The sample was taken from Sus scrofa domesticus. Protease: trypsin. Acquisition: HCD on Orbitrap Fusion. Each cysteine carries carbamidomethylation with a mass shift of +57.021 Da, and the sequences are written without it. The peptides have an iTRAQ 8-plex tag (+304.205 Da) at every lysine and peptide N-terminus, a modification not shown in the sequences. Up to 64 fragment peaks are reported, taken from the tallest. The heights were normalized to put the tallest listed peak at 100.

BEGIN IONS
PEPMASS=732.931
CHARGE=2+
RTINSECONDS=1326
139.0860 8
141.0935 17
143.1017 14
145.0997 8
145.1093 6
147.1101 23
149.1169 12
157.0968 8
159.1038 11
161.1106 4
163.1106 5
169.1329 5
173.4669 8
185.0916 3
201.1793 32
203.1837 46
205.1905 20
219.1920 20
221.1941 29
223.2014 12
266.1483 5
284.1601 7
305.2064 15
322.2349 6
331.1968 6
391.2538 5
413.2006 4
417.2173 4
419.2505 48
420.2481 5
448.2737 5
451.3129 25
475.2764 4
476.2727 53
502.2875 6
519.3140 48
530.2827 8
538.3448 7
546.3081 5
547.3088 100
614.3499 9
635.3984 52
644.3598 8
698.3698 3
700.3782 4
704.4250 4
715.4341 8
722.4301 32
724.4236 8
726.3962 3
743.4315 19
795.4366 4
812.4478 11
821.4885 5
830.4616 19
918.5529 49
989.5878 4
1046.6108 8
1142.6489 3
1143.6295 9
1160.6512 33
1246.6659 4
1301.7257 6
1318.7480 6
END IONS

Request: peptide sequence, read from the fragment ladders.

Since the precursor at m/z 732.931 has charge 2+, its neutral mass is 1463.847 Da.

The y-ion series, read from the C-terminus, with a start of 19.018 (water plus a proton):
y1 451.3129: +432.2951 = K(+304.21)
y2 538.3448: +87.0319 = S
y3 635.3984: +97.0536 = P
y4 722.4301: +87.0317 = S
y5 821.4885: +99.0584 = V
y6 918.5529: +97.0644 = P
y7 989.5878: +71.0349 = A
y8 1046.6108: +57.0230 = G
From: last y ion; to: whole peptide (MH+); difference: 418.24 = N with the terminal +304.21

Start at 1.007 (a proton) and follow the b series from the N-terminus:
b1 419.2505: +418.2432 = N with the terminal +304.21
b2 476.2727: +57.0222 = G
b3 547.3088: +71.0361 = A
b4 644.3598: +97.0510 = P
b5 743.4315: +99.0717 = V
b6 830.4616: +87.0301 = S
What is left from the last b ion to MH+ less water: 616.38 = a stretch that the mass alone does not identify

The peptide comes out as NGAPVSPSK, calculated mass 1463.856 Da.

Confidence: 99%
Fragment annotation: 157.0968 int SP-CO; 185.0916 int SP; 266.1483 int PVS-H2O; 284.1601 int PVS; 391.2538 a1; 419.2505 b1; 448.2737 a2; 451.3129 y1; 476.2727 b2; 519.3140 a3; 530.2827 b3-NH3; 538.3448 y2; 547.3088 b3; 635.3984 y3; 644.3598 b4; 704.4250 y4-H2O; 715.4341 a5; 722.4301 y4; 724.4236 parent-NH3++; 726.3962 b5-NH3; 743.4315 b5; 812.4478 b6-H2O; 821.4885 y5; 830.4616 b6; 918.5529 y6; 989.5878 y7; 1046.6108 y8